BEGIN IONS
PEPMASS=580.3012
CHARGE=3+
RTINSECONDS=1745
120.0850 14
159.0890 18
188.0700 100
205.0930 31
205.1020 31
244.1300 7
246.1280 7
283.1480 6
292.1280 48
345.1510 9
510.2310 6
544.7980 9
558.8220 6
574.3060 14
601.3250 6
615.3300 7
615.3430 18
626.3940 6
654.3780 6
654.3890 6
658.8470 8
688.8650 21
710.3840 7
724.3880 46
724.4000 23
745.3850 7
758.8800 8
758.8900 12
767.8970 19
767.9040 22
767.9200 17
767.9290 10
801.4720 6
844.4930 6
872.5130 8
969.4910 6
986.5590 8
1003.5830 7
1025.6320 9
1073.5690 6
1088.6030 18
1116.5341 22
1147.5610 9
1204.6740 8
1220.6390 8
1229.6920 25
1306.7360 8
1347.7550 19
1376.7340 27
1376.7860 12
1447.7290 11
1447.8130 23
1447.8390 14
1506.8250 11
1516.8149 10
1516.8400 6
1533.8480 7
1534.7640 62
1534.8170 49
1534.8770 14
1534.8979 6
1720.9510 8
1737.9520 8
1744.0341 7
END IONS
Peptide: KDGFQPSRSIIFASW, strong, 90%
Mods: none | Theoretical neutral mass: 1737.8839 Da | Mass error: -1.2 ppm | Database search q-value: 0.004 | Organism: Homo sapiens | Order taken from the database: K1-D2, G3-I11
What each peak is:
mz,ion
1534.8170,b14
292.1280,y2
724.3880,b13++
1376.7340,b12
767.9040,b14++
688.8650,b12++
159.0890,immonium W
574.3060,prec-H2O+++
758.8900,b14-H2O++
1516.8149,b14-H2O
345.1510,y3-H2O
244.1300,b2
615.3300,b11++
654.3890,int PSRSII
510.2310,y4

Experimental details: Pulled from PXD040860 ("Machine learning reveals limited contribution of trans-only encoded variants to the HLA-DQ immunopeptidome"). The sample comes from Homo sapiens. The peptides were analyzed without enzymatic digestion. For these measurements the instrument was TripleTOF 5600.